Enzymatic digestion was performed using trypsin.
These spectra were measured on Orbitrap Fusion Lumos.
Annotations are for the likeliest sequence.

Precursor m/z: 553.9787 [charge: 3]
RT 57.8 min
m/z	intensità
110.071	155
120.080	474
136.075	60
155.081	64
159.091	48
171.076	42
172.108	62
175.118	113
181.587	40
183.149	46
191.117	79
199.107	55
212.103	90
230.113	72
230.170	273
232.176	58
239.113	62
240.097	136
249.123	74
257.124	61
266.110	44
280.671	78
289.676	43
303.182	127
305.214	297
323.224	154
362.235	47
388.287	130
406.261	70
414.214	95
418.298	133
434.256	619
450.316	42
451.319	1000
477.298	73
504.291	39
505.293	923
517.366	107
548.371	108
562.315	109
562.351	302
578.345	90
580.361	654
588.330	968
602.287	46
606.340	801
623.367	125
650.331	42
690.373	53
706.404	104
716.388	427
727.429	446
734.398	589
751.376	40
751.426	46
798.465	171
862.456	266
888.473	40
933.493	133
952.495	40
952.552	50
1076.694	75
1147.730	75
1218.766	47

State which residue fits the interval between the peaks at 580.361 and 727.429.
The distance between the peaks is 147.068, which fits the residue mass of phenylalanine (F), 147.068.

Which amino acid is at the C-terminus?
Lysine, symbol K.

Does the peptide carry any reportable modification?
Yes, list a TMTpro tag on the N-terminus and a TMTpro tag on K9.

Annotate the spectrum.
| m/z | ion |
|---|---|
| 451.319 | y1 +K(+304.21) |
| 580.361 | y2 +E |
| 727.429 | y3 +F |
| 798.465 | y4 +A |
| 434.256 | b1 +(+304.21)-E |
| 505.293 | b2 +A |
| 606.340 | b3 +T |
| 734.398 | b4 +Q |
| 862.456 | b5 +Q |
| 933.493 | b6 +A |
| 562.351 | y2-H2O |
| 588.330 | b3-H2O |
| 716.388 | b4-H2O |
| 406.261 | a1 |
| 477.298 | a2 |
| 578.345 | a3 |
| 706.404 | a4 |
| 212.103 | internal TQ-H2O |
| 230.113 | internal TQ |
| 257.124 | internal QQ |
| 120.080 | imm. F |
| 305.214 | cleaved tag |

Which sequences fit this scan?
(+304.21)-EATQQAFEK(+304.21)
Conf.: 99%
Runners-up: none